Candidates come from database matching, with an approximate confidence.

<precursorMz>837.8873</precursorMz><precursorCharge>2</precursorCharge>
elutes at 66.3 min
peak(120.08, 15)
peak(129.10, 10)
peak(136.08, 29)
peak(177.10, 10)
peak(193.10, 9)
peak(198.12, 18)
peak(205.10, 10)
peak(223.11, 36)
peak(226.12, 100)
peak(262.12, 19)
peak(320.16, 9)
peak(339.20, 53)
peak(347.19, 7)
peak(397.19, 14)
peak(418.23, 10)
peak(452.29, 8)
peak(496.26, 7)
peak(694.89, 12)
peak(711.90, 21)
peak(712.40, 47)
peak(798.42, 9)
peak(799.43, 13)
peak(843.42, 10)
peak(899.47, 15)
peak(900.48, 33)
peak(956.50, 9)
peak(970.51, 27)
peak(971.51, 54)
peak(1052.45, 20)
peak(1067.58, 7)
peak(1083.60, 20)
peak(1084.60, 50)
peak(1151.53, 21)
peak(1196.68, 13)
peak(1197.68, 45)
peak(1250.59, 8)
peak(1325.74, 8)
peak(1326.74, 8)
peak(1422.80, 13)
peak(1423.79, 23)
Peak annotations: 347.19 y3 +AEK, 418.23 y4 +A, 1052.45 y9, 1151.53 y10 +V, 1250.59 y11 +V, 205.10 b2 +GF, 262.12 b3 +G, 129.10 y1-H2O, 177.10 a2, 120.08 imm. F, 136.08 imm. Y
Call: GFGYVVFENDEAAEK
Chance of being right: 0.99
Modifications: none | Elemental formula: C76H107N17O26 | Precursor mass error: +1.6 ppm | Explained intensity: 19% | Bonds covered: 7 of 14 | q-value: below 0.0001 | Precursor neutral mass: 1673.760 Da | Order not fixed by the main ion series: G1-F2, F7-E11, A13-K15
Probably co-isolated: SYPQLLATFNAYRK (2+, m/z 836.45): 798.42 y6, 899.47 y7, 970.51 y8, 1083.60 y9, 1196.68 y10

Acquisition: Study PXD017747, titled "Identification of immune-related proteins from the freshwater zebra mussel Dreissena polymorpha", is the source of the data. Organism of origin: Dreissena polymorpha. Enzyme: trypsin. The measurements were made on Q Exactive HF.